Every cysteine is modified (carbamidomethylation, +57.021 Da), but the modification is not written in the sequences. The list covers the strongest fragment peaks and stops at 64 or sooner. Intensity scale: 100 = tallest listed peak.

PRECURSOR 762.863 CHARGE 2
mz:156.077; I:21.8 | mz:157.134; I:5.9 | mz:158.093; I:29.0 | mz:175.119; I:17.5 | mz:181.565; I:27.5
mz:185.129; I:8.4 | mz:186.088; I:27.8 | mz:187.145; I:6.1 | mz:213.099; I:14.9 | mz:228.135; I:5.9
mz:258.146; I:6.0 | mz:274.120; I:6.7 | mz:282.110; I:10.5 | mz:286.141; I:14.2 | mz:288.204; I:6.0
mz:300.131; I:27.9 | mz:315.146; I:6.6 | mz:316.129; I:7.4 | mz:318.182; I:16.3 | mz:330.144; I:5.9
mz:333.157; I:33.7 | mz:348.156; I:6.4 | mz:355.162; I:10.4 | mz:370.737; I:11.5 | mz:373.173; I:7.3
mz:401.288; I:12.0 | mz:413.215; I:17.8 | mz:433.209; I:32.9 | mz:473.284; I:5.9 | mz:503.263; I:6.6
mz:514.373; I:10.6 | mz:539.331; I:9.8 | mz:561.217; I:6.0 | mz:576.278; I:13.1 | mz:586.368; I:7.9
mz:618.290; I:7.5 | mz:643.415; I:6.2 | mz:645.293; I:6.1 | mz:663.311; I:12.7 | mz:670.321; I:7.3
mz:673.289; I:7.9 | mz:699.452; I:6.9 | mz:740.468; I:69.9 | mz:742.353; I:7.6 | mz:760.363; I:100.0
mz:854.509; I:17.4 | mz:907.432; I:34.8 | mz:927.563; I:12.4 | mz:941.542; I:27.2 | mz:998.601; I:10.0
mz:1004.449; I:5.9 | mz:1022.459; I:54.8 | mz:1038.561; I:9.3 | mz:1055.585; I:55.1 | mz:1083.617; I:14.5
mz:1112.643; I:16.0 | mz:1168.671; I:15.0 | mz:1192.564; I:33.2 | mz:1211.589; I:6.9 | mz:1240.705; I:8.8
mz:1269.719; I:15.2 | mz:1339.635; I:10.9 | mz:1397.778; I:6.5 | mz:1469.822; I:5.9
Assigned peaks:
y1	156.077
a2	158.093
b2	186.088
y2	213.099
int. LSG	258.146
int. K[+42.0106]D	286.141
y3	300.131
b3-H2O	315.146
b3-NH3	316.129
int. FK[+42.0106]	318.182
int. PSY-H2O	330.144
b3	333.157
int. PSY	348.156
y4	413.215
int. FK[+42.0106]D	433.209
b4	503.263
y5	576.278
b5	618.290
y6	663.311
y11++	670.321
y7-H2O	742.353
y7	760.363
y8	907.432
y9-H2O	1004.449
y9	1022.459
y10	1192.564
y11	1339.635
Best candidate: NAFK[+42.0106]DFPSYLSGH (0.99)
Modified residues: acetylation on K4
Chemical formula: C71H97N17O21
Explained intensity: 53%
Backbone bonds with an ion: 11 of 12
Protein match: Nuclear and cytoplasmic polyadenylated RNA-binding protein PUB1 (PUB1, P32588)
Location: 180-192
Taxon: Saccharomyces cerevisiae
Observed mass: 1523.711 Da
Residues the ladder does not order: N1-A2

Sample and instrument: The sample material stems from Saccharomyces cerevisiae. Sample conditions: material: cells; medium: medium lacking leucine and uracil. The peptides come from proteins digested with trypsin. MS2 spectra: HCD, acquired on Orbitrap Eclipse.